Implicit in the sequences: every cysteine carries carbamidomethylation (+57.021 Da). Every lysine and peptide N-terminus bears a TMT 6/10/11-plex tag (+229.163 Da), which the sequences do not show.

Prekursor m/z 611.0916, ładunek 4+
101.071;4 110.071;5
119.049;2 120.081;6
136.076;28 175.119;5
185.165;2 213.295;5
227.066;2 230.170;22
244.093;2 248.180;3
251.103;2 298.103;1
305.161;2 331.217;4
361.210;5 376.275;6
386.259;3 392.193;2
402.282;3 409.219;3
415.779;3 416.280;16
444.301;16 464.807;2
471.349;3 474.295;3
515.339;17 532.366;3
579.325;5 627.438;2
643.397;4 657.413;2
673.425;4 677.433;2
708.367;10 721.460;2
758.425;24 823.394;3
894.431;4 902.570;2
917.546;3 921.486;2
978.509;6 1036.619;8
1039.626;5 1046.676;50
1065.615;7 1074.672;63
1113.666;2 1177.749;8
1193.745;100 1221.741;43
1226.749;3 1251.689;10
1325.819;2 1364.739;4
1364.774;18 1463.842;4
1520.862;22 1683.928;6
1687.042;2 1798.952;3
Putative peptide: TIAQDYGVLKADEGISFR, probability 99%
Formula: C104[13C]8H179N25[15N]2O33
Share of listed intensity explained: 38%
Taxon: Homo sapiens
Neutral mass: 2440.337 Da
Matched peaks: 175.119 [y1 +R], 409.219 [y3 +SF], 579.325 [y5 +GI], 708.367 [y6 +E], 823.394 [y7 +D], 894.431 [y8 +A], 1251.689 [y9 +K], 1364.774 [y10 +L], 1463.842 [y11 +V], 1520.862 [y12 +G], 1683.928 [y13 +Y], 1798.952 [y14 +D], 331.217 [b1 +T], 444.301 [b2 +I], 515.339 [b3 +A], 643.397 [b4 +Q], 758.425 [b5 +D], 921.486 [b6 +Y], 978.509 [b7 +G], 305.161 [y2-NH3], 392.193 [y3-NH3], 627.438 [int GVLK], 657.413 [int LKAD], 101.071 [imm(Q)], 120.081 [imm(F)], 136.076 [imm(Y)], 230.170 [tag ion]

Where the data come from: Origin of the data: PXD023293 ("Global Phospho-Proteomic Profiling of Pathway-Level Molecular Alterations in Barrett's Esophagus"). The material is from Homo sapiens. Protease: trypsin. Instrument: Q Exactive HF-X. Processing: isotope clusters collapsed and converted to charge 1; other peaks left as measured.